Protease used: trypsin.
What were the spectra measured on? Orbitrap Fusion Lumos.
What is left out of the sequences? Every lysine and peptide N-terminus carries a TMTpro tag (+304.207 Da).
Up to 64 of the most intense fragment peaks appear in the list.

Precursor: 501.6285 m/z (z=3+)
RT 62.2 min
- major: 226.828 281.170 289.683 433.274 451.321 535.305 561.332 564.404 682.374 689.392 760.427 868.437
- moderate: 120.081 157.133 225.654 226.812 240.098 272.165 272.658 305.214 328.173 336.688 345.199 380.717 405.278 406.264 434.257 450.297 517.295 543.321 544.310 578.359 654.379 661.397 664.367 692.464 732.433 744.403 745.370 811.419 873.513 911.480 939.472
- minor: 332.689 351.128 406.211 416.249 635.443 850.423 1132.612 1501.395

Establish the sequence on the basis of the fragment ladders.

The precursor, m/z 501.6285 with charge state 3+, has neutral mass 1501.864 Da.

y series, reading in from the C-terminus, initial value water plus a proton (19.018):
y1 451.321: +432.303 = K(+304.21)
y2 564.404: +113.083 = L/I
y3 635.443: +71.039 = A
y4 692.464: +57.021 = G
Step from the last y ion to MH+: 810.41 = a gap of unknown composition

In the b series, reading runs from the N-terminus and begins at a proton (1.007):
b1 434.257: +433.250 = E with the terminal +304.21
b2 535.305: +101.048 = T
b3 682.374: +147.069 = F
b4 811.419: +129.045 = E
b5 868.437: +57.018 = G
b6 939.472: +71.035 = A
Last b -> MH+ - H2O (whole peptide): 545.39 = a gap that fits K(+304.21) + L/I (order open)

The spectrum matches ETFEGALK, whose calculated mass is 1501.864 Da. The steps do not tell L from I, so the letters chosen there are not shown by the ladders.

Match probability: 0.99
Annotation:
- y1, 451.321
- b2, 535.305
- b3, 682.374
- b5, 868.437
- y2, 564.404
- F immonium, 120.081
- tag ion, 305.214
- b2-H2O, 517.295
- b6, 939.472
- b4, 811.419
- y4, 692.464
- b1, 434.257
- b3-H2O, 664.367
- a3, 654.379
- a6, 911.480
- a1, 406.264
- y3, 635.443
- b5-H2O, 850.423